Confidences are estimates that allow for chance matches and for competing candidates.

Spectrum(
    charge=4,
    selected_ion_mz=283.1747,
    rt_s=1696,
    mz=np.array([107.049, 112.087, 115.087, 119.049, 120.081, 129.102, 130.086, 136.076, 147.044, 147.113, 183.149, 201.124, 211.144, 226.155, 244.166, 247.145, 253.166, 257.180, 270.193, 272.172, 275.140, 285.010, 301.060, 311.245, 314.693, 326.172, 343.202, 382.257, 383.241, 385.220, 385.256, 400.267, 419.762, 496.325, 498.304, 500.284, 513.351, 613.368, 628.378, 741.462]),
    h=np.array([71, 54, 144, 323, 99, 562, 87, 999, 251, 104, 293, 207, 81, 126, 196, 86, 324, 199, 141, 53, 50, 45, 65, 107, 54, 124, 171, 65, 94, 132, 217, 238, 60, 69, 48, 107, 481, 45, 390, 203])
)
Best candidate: YKPLDLRPK (firm, 99%)
Share of listed intensity explained: 68%
Backbone bonds with an ion: 7 of 8
Ions assigned:
ion	m/z
y1	147.113
y2	244.166
y3	400.267
y4	513.351
y4^2	257.180
y5	628.378
y5^2	314.693
y6	741.462
y7^2	419.762
y1-H2O	129.102
y1-NH3	130.086
y2-H2O	226.155
y3-H2O	382.257
y3-NH3	383.241
y4-NH3	496.325
b2-NH3	275.140
int. PL-CO	183.149
int. PL	211.144
int. LR	270.193
int. PLD	326.172
int. DLR	385.220
int. LDLR	498.304
immonium R-NH3	112.087
immonium Y	136.076

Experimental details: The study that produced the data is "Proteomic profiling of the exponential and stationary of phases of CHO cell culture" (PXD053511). Sample from Cricetulus griseus. Sample details: strain: CHO-K1GS (non-antibody producing); material: cell pellet; medium: CD FortiCHO with 4 mM L-glutamine; treatment: cycloheximide before harvest; dose: 100 µg/ml for 5 min; time: 96 h (exponential phase). Protease for the digest: trypsin. Instrument used: Orbitrap Eclipse. Fragmentation used: HCD.